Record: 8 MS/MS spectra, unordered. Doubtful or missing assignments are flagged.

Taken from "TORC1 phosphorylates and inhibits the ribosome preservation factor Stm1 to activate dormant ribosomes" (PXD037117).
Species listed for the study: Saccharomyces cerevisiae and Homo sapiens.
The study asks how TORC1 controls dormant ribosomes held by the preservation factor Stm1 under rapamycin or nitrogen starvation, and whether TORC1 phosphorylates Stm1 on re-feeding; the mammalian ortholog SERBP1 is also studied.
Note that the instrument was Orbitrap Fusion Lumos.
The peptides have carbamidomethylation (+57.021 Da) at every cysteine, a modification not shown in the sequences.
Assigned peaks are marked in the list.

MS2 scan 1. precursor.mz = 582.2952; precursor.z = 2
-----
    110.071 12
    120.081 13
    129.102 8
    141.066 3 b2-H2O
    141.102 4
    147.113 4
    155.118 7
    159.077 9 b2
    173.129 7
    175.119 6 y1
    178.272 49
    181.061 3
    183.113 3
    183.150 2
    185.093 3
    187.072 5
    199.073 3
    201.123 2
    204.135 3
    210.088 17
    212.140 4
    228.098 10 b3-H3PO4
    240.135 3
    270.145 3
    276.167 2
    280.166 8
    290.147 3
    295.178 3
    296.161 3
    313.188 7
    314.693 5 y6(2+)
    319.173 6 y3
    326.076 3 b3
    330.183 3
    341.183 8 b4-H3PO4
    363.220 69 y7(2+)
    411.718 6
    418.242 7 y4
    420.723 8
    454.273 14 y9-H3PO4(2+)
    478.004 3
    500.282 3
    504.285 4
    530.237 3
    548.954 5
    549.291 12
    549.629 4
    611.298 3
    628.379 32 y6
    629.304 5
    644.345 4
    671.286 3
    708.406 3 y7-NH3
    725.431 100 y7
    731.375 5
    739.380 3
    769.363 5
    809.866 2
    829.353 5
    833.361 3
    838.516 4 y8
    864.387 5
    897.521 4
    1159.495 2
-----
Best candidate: ASS(+79.97)LPPIVGSR (prob. 0.95)
PTMs: phosphorylation on S3
Share of listed intensity explained: 50%
Measured neutral mass: 1162.576 Da

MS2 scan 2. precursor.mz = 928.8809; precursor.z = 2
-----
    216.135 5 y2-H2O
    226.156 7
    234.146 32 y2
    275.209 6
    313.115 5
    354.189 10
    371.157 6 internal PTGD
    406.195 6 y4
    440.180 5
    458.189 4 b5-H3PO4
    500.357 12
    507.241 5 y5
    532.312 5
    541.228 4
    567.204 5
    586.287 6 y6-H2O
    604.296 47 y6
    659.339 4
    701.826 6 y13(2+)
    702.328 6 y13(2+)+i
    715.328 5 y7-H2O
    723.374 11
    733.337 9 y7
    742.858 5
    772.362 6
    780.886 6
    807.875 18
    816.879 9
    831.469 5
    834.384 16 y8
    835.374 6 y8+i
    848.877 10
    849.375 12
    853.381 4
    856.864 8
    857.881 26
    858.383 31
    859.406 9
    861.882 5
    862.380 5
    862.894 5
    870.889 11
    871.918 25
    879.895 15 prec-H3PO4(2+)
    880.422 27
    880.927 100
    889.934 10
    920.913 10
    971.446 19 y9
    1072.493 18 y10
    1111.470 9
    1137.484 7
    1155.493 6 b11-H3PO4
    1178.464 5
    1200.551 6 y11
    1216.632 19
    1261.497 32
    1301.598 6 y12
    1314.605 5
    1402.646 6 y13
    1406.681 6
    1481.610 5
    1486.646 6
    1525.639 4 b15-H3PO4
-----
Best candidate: T(+79.97)SGETTQTHTEPTGDSK (prob. 0.60) / TS(+79.97)GETTQTHTEPTGDSK (prob. 0.40)
Measured neutral mass: 1855.747 Da

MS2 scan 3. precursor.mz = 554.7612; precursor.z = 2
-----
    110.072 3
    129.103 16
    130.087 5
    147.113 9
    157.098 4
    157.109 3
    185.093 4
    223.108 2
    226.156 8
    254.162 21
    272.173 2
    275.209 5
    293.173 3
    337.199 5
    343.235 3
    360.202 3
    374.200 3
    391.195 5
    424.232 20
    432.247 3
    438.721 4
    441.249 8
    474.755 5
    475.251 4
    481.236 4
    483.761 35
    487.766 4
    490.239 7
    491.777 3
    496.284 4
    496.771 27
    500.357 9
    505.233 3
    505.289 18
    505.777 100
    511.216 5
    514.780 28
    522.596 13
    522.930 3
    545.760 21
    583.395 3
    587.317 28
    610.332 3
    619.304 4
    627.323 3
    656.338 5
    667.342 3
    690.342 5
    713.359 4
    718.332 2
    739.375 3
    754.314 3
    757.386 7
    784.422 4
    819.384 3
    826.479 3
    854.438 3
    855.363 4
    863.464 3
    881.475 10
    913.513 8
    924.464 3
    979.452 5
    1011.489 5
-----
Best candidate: not identified
Measured neutral mass: 1107.508 Da

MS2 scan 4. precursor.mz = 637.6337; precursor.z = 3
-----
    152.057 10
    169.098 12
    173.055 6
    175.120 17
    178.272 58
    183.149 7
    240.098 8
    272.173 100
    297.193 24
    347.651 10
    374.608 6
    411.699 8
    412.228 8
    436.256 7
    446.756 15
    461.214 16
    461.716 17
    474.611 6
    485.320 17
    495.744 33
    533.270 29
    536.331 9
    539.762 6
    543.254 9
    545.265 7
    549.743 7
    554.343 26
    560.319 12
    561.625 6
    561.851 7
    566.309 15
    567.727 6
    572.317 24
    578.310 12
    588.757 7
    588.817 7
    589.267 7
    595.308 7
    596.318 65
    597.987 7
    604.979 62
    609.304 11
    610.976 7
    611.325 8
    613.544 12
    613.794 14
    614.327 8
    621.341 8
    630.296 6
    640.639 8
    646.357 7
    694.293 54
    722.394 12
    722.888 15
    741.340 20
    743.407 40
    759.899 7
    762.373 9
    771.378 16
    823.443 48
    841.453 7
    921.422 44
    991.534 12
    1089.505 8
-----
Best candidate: unidentified
Measured neutral mass: 1909.879 Da

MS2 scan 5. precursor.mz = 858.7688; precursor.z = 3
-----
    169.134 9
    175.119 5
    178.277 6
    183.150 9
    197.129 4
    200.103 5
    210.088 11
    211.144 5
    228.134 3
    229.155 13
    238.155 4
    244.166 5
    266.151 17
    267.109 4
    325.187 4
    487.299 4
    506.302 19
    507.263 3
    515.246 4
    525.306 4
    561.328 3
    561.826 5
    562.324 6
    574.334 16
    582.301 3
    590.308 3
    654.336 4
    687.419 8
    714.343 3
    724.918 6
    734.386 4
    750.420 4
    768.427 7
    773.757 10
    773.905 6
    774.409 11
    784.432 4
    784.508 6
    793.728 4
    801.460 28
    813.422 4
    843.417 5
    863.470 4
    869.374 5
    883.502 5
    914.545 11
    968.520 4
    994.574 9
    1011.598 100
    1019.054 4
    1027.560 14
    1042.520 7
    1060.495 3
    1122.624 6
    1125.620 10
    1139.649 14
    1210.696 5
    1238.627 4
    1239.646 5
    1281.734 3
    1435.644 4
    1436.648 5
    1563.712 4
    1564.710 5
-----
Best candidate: unassigned
Measured neutral mass: 2573.285 Da

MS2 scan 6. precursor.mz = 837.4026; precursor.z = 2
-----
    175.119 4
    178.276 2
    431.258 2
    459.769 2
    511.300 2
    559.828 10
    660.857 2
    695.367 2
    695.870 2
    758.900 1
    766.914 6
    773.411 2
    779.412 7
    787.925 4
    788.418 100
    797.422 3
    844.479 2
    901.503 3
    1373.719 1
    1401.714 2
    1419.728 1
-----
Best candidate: no confident match
Measured neutral mass: 1672.791 Da

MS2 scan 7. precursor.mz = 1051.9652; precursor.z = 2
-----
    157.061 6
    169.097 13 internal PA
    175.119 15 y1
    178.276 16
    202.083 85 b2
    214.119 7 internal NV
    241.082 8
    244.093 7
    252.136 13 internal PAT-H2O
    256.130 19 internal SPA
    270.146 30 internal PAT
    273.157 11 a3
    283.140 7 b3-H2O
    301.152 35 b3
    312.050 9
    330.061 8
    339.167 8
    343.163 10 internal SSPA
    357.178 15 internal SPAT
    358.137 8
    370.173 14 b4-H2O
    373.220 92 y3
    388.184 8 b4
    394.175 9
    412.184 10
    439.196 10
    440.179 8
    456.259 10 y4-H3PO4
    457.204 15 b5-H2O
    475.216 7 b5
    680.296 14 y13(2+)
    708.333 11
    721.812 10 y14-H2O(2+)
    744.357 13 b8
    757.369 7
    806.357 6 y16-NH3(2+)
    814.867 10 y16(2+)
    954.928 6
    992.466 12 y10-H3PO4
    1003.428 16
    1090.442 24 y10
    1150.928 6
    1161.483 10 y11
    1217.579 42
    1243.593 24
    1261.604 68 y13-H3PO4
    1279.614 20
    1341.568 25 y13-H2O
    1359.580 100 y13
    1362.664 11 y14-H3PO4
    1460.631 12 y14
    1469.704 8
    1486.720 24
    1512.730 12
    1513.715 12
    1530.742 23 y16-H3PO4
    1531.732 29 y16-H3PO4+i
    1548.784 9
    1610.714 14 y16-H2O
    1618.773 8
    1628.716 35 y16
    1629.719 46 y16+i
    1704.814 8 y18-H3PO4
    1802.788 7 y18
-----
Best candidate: SNVSSPATPTASSSSSTT(+79.97)PTR (prob. 0.75) / SNVSSPATPTASSSS(+79.97)STTPTR (prob. 0.05) / SNVSSPATPTASSSSS(+79.97)TTPTR (prob. 0.05)
Measured neutral mass: 2101.916 Da

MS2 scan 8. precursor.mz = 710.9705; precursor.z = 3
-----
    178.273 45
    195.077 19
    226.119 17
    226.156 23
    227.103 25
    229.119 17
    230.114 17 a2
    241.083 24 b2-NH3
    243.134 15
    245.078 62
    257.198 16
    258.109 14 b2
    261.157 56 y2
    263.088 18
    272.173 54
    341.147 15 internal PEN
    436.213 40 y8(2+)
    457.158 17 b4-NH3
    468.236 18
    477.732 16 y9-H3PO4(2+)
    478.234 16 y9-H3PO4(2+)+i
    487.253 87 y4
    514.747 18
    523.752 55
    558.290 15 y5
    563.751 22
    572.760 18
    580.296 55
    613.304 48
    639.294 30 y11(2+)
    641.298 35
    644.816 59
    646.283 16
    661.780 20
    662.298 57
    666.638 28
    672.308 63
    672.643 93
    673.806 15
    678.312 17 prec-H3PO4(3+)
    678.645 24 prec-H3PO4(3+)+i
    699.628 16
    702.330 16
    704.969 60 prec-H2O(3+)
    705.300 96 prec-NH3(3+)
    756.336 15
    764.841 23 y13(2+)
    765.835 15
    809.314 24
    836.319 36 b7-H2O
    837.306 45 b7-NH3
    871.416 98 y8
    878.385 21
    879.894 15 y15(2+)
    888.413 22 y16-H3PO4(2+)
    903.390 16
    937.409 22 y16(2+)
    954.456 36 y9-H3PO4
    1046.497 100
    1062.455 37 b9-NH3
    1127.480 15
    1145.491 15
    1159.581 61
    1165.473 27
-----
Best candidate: QEDTENHPKT(+79.97)PESAPENK (prob. 0.99)
PTMs: phosphorylation on T10
Share of listed intensity explained: 41%
Measured neutral mass: 2129.890 Da